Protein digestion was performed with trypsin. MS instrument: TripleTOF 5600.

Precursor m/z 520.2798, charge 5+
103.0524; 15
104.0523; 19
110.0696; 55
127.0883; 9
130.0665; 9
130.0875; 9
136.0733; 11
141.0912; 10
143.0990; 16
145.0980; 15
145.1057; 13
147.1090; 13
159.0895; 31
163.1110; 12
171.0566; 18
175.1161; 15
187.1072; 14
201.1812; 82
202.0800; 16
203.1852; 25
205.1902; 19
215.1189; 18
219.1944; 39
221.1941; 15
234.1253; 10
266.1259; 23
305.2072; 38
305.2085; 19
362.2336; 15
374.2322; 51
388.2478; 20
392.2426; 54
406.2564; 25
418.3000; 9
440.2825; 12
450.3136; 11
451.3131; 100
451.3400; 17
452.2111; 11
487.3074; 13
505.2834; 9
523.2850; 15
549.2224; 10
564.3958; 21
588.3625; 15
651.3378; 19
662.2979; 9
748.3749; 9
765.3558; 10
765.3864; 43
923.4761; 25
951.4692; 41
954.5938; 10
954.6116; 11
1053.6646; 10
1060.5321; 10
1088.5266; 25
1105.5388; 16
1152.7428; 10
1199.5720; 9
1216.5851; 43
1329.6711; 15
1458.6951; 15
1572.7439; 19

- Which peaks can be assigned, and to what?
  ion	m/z
y1 +K[iTRAQ8plex]	451.3131
y2 +I	564.3958
b1 +[iTRAQ8plex]-S	392.2426
b2 +M	523.2850
b3 +Q	651.3378
b4 +N	765.3864
b5 +W	951.4692
b6 +H	1088.5266
b7 +Q	1216.5851
b8 +L	1329.6711
b9 +E	1458.6951
b10 +N	1572.7439
b2-H2O	505.2834
b4-NH3	748.3749
b7-NH3	1199.5720
a6	1060.5321
SN internal	202.0800
HQ internal	266.1259
imm M	104.0523
imm H	110.0696
imm W	159.0895

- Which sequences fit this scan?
  [iTRAQ8plex]-SMQNWHQLENLSNFIK[iTRAQ8plex], 0.99

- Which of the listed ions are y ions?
  y1 and y2.

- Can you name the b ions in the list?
  b1, b2, b3, b4, b5, b6, b7, b8, b9 and b10.

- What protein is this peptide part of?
  Calponin-2 (Cnn2, Q08093), residues 78 to 93.